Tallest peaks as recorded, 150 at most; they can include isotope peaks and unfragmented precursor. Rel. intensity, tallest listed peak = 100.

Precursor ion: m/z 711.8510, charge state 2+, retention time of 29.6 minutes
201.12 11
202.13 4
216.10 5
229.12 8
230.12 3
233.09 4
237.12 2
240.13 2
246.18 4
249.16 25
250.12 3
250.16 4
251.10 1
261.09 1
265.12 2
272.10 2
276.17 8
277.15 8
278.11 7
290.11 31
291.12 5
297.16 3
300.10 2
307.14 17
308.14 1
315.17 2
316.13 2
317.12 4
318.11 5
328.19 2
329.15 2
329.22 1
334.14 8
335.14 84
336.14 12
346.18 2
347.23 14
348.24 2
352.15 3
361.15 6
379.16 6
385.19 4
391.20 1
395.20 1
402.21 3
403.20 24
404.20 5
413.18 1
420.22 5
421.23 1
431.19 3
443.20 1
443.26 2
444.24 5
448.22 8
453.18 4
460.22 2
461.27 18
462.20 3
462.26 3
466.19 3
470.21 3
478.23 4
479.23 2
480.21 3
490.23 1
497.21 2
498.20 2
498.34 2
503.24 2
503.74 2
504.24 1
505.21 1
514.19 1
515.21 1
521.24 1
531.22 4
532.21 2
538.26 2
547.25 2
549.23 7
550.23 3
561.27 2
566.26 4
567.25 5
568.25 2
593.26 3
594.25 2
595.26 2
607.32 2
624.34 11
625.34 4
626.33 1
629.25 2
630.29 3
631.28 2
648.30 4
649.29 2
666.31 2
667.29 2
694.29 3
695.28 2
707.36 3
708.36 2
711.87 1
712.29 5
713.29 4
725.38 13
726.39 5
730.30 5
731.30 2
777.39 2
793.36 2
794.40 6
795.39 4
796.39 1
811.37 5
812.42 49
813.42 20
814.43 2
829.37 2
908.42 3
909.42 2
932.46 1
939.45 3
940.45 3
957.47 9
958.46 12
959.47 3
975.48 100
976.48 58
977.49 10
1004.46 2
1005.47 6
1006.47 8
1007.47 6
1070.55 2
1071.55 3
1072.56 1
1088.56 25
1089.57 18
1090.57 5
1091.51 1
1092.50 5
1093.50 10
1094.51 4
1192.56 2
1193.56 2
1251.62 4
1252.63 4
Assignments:
* 246.18 = y2
* 347.23 = y3
* 461.27 = y4
* 624.34 = y5
* 725.38 = y6
* 812.42 = y7
* 975.48 = y8
* 1088.56 = y9
* 1251.62 = y10
* 335.14 = b3
* 448.22 = b4
* 329.22 = y3-H2O
* 443.26 = y4-H2O
* 444.24 = y4-NH3
* 607.32 = y5-NH3
* 957.47 = y8-H2O
* 958.46 = y8-NH3
* 1070.55 = y9-H2O
* 317.12 = b3-H2O
* 318.11 = b3-NH3
* 431.19 = b4-NH3
* 307.14 = a3
* 420.22 = a4
* 201.12 = int(TV)
* 216.10 = int(NT)
* 233.09 = int(YS-H2O)
* 237.12 = int(TY-CO)
* 250.12 = int(NY-CO)
* 251.10 = int(YS)
* 265.12 = int(TY)
* 278.11 = int(NY)
* 297.16 = int(NTV-H2O)
* 315.17 = int(NTV)
* 334.14 = int(YST-H2O)
* 352.15 = int(YST)
* 361.15 = int(TYN-H2O)
* 379.16 = int(TYN)
* 391.20 = int(NYI)
* 466.19 = int(STYN)
* 478.23 = int(YNTV)
* 202.13 = int(TV) iso1
* 308.14 = a3 iso1
* 336.14 = b3 iso1
* 348.24 = y3 iso1
* 421.23 = a4 iso1
* 479.23 = int(YNTV) iso1
* 625.34 = y5 iso1
* 726.39 = y6 iso1
* 813.42 = y7 iso1
* 814.43 = y7 iso2
* 959.47 = y8-NH3 iso1
* 976.48 = y8 iso1
* 977.49 = y8 iso2
* 1089.57 = y9 iso1
* 1090.57 = y9 iso2
* 1252.63 = y10 iso1
Matches:
- GNYIYSTYNTVK [99%]
Formula: C65H95N15O21 | Calculated monoisotopic mass: 1421.6827 Da | Mass error: +3.3 ppm | Matched intensity: 64% | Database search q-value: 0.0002 | Species: Galleria mellonella | Residues whose order the peaks leave open: G1-N2, V11-K12

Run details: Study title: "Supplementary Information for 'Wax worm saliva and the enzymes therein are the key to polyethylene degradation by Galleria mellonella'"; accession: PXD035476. Sample species: Galleria mellonella. Sample conditions: material: saliva; time: larva; medium: beeswax. The sample was digested using trypsin. Measurements were performed with Q Exactive HF as the instrument.